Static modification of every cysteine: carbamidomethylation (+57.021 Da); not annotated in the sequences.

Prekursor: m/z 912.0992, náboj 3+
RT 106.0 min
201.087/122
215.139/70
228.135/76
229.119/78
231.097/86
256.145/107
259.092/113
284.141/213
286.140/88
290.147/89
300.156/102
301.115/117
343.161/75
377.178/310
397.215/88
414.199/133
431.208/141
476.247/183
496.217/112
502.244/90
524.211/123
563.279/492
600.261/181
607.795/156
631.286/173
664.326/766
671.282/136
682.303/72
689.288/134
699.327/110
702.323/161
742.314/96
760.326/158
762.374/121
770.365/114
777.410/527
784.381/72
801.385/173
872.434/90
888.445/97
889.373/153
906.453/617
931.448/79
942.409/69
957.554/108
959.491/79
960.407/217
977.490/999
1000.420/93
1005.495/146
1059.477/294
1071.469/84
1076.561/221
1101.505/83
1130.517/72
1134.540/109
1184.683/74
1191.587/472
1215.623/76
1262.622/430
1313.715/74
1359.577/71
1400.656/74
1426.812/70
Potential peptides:
- EEPWFAEAVADNLADVAELTSVSDR, 0.99
Formula: C119H180N30O44; Mass error: -0.4 ppm; Bond coverage: 19 of 24; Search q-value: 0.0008; Protein's organism: Ectocarpus siliculosus; Neutral mass: 2733.276 Da
Peak labels:
201.087/122 = internal-AE
215.139/70 = internal-LT
228.135/76 = internal-NL
229.119/78 = unassigned
231.097/86 = a2+
256.145/107 = internal-PW-CO
259.092/113 = b2+
284.141/213 = internal-PW
286.140/88 = internal-VAD
290.147/89 = y2+
300.156/102 = internal-EAV
301.115/117 = internal-ADN
343.161/75 = internal-DNL
377.178/310 = y3+
397.215/88 = unassigned
414.199/133 = internal-ADNL
431.208/141 = internal-PWF
476.247/183 = y4+
496.217/112 = unassigned
502.244/90 = internal-PWFA
524.211/123 = b4-H2O+
563.279/492 = y5+
600.261/181 = unassigned
607.795/156 = unassigned
631.286/173 = internal-PWFAE
664.326/766 = y6+
671.282/136 = b5-H2O+
682.303/72 = unassigned
689.288/134 = b5+
699.327/110 = unassigned
702.323/161 = internal-PWFAEA
742.314/96 = b6-H2O+
760.326/158 = b6+
762.374/121 = unassigned
770.365/114 = unassigned
777.410/527 = y7+
784.381/72 = unassigned
801.385/173 = unassigned
872.434/90 = unassigned
888.445/97 = y8-H2O+
889.373/153 = b7+
906.453/617 = y8+
931.448/79 = unassigned
942.409/69 = unassigned
957.554/108 = unassigned
959.491/79 = unassigned
960.407/217 = b8+
977.490/999 = y9+
1000.420/93 = unassigned
1005.495/146 = unassigned
1059.477/294 = b9+
1071.469/84 = unassigned
1076.561/221 = y10+
1101.505/83 = unassigned
1130.517/72 = b10+
1134.540/109 = unassigned
1184.683/74 = unassigned
1191.587/472 = y11+
1215.623/76 = unassigned
1262.622/430 = y12+
1313.715/74 = unassigned
1359.577/71 = b12+
1400.656/74 = unassigned
1426.812/70 = unassigned

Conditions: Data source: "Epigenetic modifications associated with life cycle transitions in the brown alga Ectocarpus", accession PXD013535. Sample from Ectocarpus siliculosus. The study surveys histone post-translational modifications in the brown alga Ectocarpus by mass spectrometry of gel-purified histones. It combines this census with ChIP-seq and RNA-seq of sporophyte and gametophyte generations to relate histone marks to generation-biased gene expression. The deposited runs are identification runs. The sample: strain: Ec32; material: histones from isolated nuclei; extract: acid-extracted histones, SDS-PAGE gel band, protease digest. Enzyme: trypsin. Fragmentation by HCD; spectra measured on Q Exactive HF-X.